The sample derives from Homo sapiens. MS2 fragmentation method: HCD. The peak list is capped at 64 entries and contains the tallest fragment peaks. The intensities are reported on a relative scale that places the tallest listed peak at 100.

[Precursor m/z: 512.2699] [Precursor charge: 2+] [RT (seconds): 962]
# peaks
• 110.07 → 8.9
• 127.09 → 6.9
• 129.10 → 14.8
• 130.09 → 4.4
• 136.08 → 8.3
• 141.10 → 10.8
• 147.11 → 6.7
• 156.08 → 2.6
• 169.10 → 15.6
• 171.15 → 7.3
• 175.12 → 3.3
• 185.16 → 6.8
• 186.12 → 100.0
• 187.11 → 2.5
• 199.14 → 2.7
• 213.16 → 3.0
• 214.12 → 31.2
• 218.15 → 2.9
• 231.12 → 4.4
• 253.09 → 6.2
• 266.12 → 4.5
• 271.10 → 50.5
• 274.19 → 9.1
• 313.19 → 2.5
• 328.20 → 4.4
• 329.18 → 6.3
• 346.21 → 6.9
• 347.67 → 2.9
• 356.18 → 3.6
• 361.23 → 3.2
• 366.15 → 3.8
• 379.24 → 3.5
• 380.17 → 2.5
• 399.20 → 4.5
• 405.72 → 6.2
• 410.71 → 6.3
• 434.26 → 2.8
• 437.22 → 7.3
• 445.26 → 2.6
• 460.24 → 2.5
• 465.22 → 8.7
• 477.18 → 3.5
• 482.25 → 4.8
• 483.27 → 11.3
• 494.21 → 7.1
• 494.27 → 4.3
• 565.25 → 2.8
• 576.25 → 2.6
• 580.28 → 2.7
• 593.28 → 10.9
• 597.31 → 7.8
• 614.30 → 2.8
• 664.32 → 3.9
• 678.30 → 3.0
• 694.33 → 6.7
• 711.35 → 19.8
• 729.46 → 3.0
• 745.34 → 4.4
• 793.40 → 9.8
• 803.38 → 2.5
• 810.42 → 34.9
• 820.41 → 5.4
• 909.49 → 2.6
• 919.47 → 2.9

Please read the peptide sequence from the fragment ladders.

Precursor (2+) at m/z 512.2699: neutral mass 1022.525 Da.

y fragments, read from the C-terminus, starting with one water and one proton (19.018):
y1 147.11: +128.09 = K
y2 218.15: +71.04 = A
y3 346.21: +128.06 = Q
y4 483.27: +137.06 = H
y5 597.31: +114.04 = N
y6 711.35: +114.04 = N
y7 810.42: +99.07 = V
y8 909.49: +99.07 = V
Going from the last y ion to the whole peptide (MH+): 114.04 = N

With a proton (1.007) as the starting point, the b ladder from the N-terminus reads:
b2 214.12: +213.11 = maybe G + R, or N + V; order not shown
b3 313.19: +99.07 = V

Peptide matched to the spectrum: NVVNNHQAK, computed mass 1022.526 Da.

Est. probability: 99%
Annotation:
mz,ion
110.07,Imm-H
129.10,y1-H2O
130.09,y1-NH3
147.11,y1
171.15,internal-VV-CO
186.12,a2
199.14,internal-VV
214.12,b2
218.15,y2
266.12,internal-HQ
313.19,b3
328.20,y3-H2O
329.18,y3-NH3
346.21,y3
347.67,y6-NH3++
356.18,y6++
366.15,internal-NNH
380.17,internal-NHQ
405.72,y7++
465.22,internal-VNNH
483.27,y4
494.21,internal-NNHQ
580.28,y5-NH3
597.31,y5
694.33,y6-NH3
711.35,y6
793.40,y7-NH3
810.42,y7
909.49,y8